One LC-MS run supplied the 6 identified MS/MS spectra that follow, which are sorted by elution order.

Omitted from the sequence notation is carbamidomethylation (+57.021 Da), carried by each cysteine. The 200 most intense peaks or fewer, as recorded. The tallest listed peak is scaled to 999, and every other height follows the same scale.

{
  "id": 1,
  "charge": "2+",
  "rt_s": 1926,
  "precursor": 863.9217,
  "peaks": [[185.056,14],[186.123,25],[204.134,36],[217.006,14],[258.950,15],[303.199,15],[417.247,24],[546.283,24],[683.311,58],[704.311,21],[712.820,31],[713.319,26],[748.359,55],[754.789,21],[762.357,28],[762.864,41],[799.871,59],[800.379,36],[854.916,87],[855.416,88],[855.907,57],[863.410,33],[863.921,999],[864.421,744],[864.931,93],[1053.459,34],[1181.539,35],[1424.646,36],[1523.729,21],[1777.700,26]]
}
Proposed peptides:
#1 [Gln->pyro-Glu]-QTENARPSGEKENVGK: very likely
Chemical formula: C70H115N23O28; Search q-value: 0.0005; From protein: LIM domain and actin-binding protein 1 (Lima1, Q9ERG0); Measured neutral mass: 1725.829 Da
Peak labels:
186.123,y2-H2O
204.134,y2
303.199,y3
417.247,y4
546.283,y5
683.311,b6
704.311,b13-NH3^2
712.820,b13^2
713.319,b13^2 M+1
762.357,b14^2
762.864,b14^2 M+1
854.916,precursor-H2O^2
855.416,precursor-H2O^2 M+1
863.921,precursor^2
864.421,precursor^2 M+1
1053.459,b10
1181.539,b11
1424.646,b13
1523.729,b14

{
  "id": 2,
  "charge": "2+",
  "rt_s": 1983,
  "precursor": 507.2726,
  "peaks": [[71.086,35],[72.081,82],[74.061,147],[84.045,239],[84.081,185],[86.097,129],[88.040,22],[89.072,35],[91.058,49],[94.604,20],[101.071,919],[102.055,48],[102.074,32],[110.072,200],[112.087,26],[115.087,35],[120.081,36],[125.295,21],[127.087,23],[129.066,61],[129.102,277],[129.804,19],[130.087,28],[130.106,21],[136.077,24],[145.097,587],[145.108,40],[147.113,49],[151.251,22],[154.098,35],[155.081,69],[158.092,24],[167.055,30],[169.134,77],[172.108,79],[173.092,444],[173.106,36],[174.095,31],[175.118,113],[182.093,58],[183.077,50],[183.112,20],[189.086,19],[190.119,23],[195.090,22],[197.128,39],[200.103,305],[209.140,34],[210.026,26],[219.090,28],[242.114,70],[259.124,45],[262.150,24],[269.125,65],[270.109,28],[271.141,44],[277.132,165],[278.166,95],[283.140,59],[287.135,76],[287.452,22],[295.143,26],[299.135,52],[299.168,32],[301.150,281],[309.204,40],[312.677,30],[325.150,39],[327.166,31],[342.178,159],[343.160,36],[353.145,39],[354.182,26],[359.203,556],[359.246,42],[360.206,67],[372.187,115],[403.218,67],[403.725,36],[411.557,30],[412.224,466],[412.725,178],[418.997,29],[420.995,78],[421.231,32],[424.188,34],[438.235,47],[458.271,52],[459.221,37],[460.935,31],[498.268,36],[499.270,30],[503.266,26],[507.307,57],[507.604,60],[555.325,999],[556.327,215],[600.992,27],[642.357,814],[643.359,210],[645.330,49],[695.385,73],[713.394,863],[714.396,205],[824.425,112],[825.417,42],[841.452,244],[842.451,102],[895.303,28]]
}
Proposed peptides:
#1 TAQASPVPSR: near certain
Chemical formula: C42H72N14O15; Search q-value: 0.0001; From protein: Centriole and centriolar satellite protein OFD1 (Ofd1, Q80Z25); Measured neutral mass: 1012.531 Da
Peak labels:
72.081,immonium V
74.061,a1
84.045,immonium Q-NH3
101.071,immonium Q
102.074,immonium Q M+1
112.087,immonium R-NH3
145.097,a2
155.081,b2-H2O
158.092,y1-NH3
169.134,int(PV-CO)
172.108,int(AQ-CO)
173.092,b2
174.095,b2 M+1
175.118,y1
197.128,int(PV)
200.103,int(AQ)
262.150,y2
269.125,int(QAS-H2O)
271.141,int(AQA)
278.166,y5^2
283.140,b3-H2O
287.135,int(QAS)
301.150,b3
312.677,y6-H2O^2
342.178,y3-NH3
359.203,y3
360.206,y3 M+1
372.187,b4
412.224,y8-H2O^2
412.725,y8-H2O^2 M+1
421.231,y8^2
458.271,y4
459.221,b5
498.268,precursor-H2O^2
555.325,y5
556.327,y5 M+1
642.357,y6
643.359,y6 M+1
695.385,y7-H2O
713.394,y7
714.396,y7 M+1
824.425,y8-NH3
841.452,y8
842.451,y8 M+1

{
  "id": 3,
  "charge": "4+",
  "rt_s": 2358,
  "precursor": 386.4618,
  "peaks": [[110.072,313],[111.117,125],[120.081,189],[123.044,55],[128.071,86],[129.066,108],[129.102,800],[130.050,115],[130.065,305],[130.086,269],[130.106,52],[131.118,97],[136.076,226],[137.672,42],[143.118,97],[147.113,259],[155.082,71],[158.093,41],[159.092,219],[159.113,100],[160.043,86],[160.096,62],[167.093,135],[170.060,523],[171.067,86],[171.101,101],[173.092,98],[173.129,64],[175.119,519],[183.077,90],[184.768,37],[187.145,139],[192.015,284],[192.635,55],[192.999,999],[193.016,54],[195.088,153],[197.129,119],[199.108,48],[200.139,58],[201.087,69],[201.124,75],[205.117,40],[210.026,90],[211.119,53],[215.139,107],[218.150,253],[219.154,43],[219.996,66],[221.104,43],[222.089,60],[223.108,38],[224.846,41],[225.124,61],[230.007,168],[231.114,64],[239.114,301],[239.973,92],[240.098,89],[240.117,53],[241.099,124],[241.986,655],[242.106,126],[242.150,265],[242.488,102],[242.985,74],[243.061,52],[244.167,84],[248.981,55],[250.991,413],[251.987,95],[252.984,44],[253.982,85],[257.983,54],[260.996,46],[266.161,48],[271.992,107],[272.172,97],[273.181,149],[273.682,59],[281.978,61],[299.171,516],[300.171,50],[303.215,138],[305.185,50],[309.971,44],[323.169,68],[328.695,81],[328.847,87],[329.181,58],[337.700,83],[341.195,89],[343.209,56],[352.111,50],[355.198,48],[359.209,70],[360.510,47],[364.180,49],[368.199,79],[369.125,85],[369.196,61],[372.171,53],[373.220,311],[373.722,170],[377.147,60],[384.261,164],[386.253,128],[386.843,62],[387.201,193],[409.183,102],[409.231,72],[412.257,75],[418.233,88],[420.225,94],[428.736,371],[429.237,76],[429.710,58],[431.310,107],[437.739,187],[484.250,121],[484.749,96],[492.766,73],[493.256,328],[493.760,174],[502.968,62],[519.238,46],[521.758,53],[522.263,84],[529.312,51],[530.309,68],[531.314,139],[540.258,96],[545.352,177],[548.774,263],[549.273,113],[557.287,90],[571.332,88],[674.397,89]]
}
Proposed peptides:
#1 LQGLEQEAENKKR: near certain
Chemical formula: C64H111N21O23; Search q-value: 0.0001; From protein: Cingulin (Cgn, P59242); Measured neutral mass: 1541.818 Da
Peak labels:
158.093,y1-NH3
175.119,y1
225.124,b2-NH3
242.150,b2
273.181,y4^2
273.682,y4^2 M+1
299.171,b3
303.215,y2
328.695,y5-H2O^2
337.700,y5^2
373.220,y6^2
373.722,y6^2 M+1
384.261,a4
412.257,b4
428.736,y7-H2O^2
429.237,y7-H2O^2 M+1
431.310,y3
437.739,y7^2
492.766,y8-H2O^2
493.256,y8-NH3^2
493.760,y8-NH3^2 M+1
545.352,y4
557.287,y9-H2O^2
674.397,y5

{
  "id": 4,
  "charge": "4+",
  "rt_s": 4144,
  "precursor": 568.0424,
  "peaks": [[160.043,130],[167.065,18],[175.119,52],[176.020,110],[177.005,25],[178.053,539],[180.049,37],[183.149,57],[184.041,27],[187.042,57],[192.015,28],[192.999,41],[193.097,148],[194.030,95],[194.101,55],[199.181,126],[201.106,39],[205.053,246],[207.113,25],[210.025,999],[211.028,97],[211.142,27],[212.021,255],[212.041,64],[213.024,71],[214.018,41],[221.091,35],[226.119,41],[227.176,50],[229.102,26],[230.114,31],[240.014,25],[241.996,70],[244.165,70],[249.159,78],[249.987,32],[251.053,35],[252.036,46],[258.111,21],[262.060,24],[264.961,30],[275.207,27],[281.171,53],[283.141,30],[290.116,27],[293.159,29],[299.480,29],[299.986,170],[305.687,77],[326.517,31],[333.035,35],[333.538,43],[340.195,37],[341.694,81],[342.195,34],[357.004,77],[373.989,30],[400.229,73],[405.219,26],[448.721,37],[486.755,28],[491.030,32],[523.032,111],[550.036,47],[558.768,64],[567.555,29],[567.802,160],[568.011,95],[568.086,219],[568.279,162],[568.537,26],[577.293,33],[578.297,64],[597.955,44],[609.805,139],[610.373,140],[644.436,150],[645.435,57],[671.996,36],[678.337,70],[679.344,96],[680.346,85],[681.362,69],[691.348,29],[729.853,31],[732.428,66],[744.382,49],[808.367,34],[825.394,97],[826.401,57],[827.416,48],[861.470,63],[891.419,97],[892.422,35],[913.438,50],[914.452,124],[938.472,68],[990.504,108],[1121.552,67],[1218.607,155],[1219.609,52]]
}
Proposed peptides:
#1 ILARDPQQEPMEETENLKK: very likely
Chemical formula: C96H161N27O34S; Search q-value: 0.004; From protein: Pericentriolar material 1 protein (Pcm1, Q9R0L6); Measured neutral mass: 2268.140 Da
Peak labels:
199.181,a2
227.176,b2
275.207,y2
486.755,y8-H2O^2
609.805,y10^2
729.853,y12-NH3^2
732.428,y6
861.470,y7
990.504,y8
1121.552,y9
1218.607,y10
1219.609,y10 M+1

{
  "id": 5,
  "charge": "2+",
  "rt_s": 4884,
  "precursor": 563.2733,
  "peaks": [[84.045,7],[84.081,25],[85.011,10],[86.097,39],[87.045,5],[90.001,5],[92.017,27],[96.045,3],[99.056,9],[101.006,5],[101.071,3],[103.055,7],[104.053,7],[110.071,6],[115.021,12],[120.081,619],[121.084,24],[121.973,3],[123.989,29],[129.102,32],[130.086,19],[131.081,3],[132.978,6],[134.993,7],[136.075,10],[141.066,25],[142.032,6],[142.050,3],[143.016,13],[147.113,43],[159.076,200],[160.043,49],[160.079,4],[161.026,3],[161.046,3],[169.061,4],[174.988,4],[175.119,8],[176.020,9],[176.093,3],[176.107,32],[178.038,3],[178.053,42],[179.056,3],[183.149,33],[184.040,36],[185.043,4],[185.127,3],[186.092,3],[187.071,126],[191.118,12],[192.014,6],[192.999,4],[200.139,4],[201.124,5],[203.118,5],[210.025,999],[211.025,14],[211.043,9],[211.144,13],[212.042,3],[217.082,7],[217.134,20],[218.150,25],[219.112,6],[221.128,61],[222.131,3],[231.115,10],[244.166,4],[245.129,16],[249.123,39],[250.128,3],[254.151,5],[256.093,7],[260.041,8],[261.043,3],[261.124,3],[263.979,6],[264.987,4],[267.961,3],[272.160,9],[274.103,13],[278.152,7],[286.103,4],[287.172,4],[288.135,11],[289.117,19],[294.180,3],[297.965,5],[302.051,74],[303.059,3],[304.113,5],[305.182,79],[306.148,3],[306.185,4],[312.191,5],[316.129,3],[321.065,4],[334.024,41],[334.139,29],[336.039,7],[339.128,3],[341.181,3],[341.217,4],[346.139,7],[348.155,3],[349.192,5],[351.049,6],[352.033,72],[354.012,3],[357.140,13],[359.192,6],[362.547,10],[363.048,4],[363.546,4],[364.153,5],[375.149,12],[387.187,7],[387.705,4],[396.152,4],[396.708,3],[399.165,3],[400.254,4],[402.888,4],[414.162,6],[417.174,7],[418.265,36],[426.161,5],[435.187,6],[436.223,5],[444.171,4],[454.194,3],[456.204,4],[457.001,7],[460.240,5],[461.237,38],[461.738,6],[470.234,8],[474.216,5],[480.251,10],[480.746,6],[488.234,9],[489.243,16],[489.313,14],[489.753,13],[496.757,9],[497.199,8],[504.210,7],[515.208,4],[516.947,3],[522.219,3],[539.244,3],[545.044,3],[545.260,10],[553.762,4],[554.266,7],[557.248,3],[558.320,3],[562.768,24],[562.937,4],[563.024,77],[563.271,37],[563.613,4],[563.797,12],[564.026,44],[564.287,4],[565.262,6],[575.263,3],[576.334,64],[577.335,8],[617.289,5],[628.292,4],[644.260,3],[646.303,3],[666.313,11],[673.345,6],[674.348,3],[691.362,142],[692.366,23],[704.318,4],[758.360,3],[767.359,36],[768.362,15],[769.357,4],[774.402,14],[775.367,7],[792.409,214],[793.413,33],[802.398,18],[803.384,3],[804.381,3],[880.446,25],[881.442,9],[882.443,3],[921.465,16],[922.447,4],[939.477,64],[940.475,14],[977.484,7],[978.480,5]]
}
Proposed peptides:
#1 DAFTDSALSAK: near certain
Chemical formula: C48H76N12O19; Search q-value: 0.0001; From protein: Ataxin-2 (Atxn2, O70305); Measured neutral mass: 1124.532 Da
Peak labels:
84.081,immonium K-NH3
86.097,immonium L/I
120.081,immonium F
121.084,immonium F M+1
129.102,y1-H2O
130.086,y1-NH3
147.113,y1
159.076,a2
160.079,a2 M+1
169.061,b2-H2O
185.127,int(AL)
187.071,b2
191.118,int(AF-CO)
200.139,y2-H2O
201.124,y2-NH3
217.082,int(TD)
218.150,y2
219.112,int(AF)
221.128,int(FT-CO)
222.131,int(FT-CO) M+1
231.115,int(FT-H2O)
249.123,int(FT)
250.128,int(FT) M+1
254.151,int(SAL-H2O)
256.093,int(DSA-H2O)
272.160,int(SAL)
274.103,int(DSA)
286.103,int(TDS-H2O)
287.172,y3-H2O
304.113,int(TDS)
305.182,y3
306.148,a3
306.185,y3 M+1
316.129,b3-H2O
334.139,b3
346.139,int(FTD-H2O)
359.192,int(SALS)
364.153,int(FTD)
375.149,int(TDSA)
387.187,int(DSAL)
387.705,y8-H2O^2
396.708,y8^2
400.254,y4-H2O
417.174,b4-H2O
418.265,y4
435.187,b4
461.237,y9-H2O^2
461.738,y9-H2O^2 M+1
496.757,y10-H2O^2
554.266,precursor-H2O^2
558.320,y6-H2O
563.271,precursor^2
576.334,y6
577.335,y6 M+1
673.345,y7-H2O
674.348,y7-H2O M+1
691.362,y7
692.366,y7 M+1
774.402,y8-H2O
792.409,y8
793.413,y8 M+1
921.465,y9-H2O
922.447,y9-NH3
939.477,y9
940.475,y9 M+1

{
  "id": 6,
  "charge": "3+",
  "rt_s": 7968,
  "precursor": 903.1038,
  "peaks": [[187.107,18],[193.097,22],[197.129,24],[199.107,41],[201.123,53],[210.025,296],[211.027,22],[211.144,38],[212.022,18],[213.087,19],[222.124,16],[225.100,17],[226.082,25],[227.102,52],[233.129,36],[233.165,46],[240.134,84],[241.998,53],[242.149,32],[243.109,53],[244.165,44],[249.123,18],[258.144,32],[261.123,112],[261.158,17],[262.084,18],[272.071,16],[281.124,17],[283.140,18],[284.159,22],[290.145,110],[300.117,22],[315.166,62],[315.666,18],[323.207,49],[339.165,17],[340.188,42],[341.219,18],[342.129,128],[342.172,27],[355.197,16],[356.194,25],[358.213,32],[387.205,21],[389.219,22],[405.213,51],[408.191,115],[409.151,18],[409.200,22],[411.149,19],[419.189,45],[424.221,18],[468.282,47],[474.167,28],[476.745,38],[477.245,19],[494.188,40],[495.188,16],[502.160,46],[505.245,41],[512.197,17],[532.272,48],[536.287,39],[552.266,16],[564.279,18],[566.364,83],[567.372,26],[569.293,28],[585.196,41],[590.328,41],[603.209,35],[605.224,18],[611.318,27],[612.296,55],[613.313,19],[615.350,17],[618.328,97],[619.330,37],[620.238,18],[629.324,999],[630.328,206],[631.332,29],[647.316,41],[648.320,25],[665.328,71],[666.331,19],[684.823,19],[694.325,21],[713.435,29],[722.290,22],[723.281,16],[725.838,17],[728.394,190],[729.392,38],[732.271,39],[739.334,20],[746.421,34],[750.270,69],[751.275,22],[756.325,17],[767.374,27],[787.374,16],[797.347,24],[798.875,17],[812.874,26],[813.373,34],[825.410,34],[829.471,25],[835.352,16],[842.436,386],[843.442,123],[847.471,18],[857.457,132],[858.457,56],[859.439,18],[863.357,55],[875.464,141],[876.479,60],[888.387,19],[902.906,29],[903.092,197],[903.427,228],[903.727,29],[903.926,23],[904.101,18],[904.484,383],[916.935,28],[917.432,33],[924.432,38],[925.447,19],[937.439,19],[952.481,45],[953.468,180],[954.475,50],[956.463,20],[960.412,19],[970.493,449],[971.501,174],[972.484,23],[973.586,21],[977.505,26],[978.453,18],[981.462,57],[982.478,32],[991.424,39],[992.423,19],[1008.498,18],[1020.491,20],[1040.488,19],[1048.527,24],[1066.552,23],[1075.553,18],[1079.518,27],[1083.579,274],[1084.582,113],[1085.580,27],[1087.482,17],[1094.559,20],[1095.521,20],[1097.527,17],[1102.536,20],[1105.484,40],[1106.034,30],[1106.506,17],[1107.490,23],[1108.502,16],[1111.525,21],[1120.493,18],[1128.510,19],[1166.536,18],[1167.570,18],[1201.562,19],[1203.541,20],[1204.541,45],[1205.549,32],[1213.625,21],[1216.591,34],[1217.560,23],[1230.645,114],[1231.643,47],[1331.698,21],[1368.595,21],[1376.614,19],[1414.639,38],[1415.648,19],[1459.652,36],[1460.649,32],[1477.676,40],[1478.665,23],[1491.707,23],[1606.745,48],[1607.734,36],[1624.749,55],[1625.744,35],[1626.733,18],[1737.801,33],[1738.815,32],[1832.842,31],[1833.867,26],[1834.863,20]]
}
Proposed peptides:
#1 EKPYFPIPEDCTFIQNVPLEDR: near certain
Chemical formula: C123H183N29O38S; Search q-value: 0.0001; From protein: Heterogeneous nuclear ribonucleoprotein U (Hnrnpu, Q8VEK3); Measured neutral mass: 2706.290 Da
Peak labels:
197.129,int(VP)
199.107,int(PE-CO)
211.144,int(PI)
227.102,int(PE)
233.129,int(PY-CO)
233.165,int(FI-CO)
240.134,b2-H2O
242.149,int(IQ)
243.109,int(QN)
249.123,int(TF)
258.144,b2
261.123,int(PY)
261.158,int(FI)
262.084,int(CT)
290.145,y2
315.166,y5^2
315.666,y5^2 M+1
340.188,int(IPE)
342.129,int(PED)
355.197,b3
356.194,int(IQN)
358.213,int(FPI)
389.219,int(KPY)
408.191,int(PYF)
409.151,int(CTF)
419.189,y3
476.745,y8-H2O^2
477.245,y8-H2O^2 M+1
502.160,int(PEDC)
505.245,int(PYFP)
532.272,y4
536.287,int(KPYF)
552.266,int(PIPED)
603.209,int(PEDCT)
611.318,y5-H2O
612.296,y5-NH3
618.328,int(PYFPI)
619.330,int(PYFPI) M+1
629.324,y5
630.328,y5 M+1
631.332,y5 M+2
647.316,b5-H2O
648.320,b5-H2O M+1
665.328,b5
666.331,b5 M+1
728.394,y6
729.392,y6 M+1
739.334,b12^2
750.270,int(PEDCTF)
751.275,int(PEDCTF) M+1
812.874,b13^2
813.373,b13^2 M+1
825.410,y7-NH3
842.436,y7
843.442,y7 M+1
847.471,a7
857.457,b7-H2O
858.457,b7-H2O M+1
875.464,b7
916.935,y15^2
917.432,y15^2 M+1
924.432,b15-H2O^2
952.481,y8-H2O
953.468,y8-NH3
954.475,y8-NH3 M+1
970.493,y8
971.501,y8 M+1
981.462,b16-H2O^2
1066.552,y9-NH3
1079.518,b18-H2O^2
1083.579,y9
1084.582,y9 M+1
1085.580,y9 M+2
1095.521,y18^2
1213.625,y10-NH3
1216.591,b10
1230.645,y10
1231.643,y10 M+1
1331.698,y11
1376.614,b11
1459.652,b12-H2O
1460.649,b12-H2O M+1
1477.676,b12
1491.707,y12
1606.745,y13
1624.749,b13
1625.744,b13 M+1
1626.733,b13 M+2
1737.801,b14
1738.815,b14 M+1
1832.842,y15

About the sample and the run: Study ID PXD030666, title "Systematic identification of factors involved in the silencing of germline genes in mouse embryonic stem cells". Sampled organism(s): Mus musculus. The study seeks factors that silence germline genes in mouse embryonic stem cells, using a genome-wide CRISPR knockout screen with a Dazl-GFP reporter. For proteomics, endogenous USP7 was immunoprecipitated from wild-type and Usp7-knockout embryonic stem cells in three independent experiments. The knockout cells serve as the negative control for identifying USP7 interactors. Conditions of this sample: material: embryonic stem cells; genotype: Usp7 knockout; treatment: anti-USP7 immunoprecipitation; extract: USP7 immunoprecipitate. The peptides result from digestion with trypsin. Which instrument? Q Exactive Plus.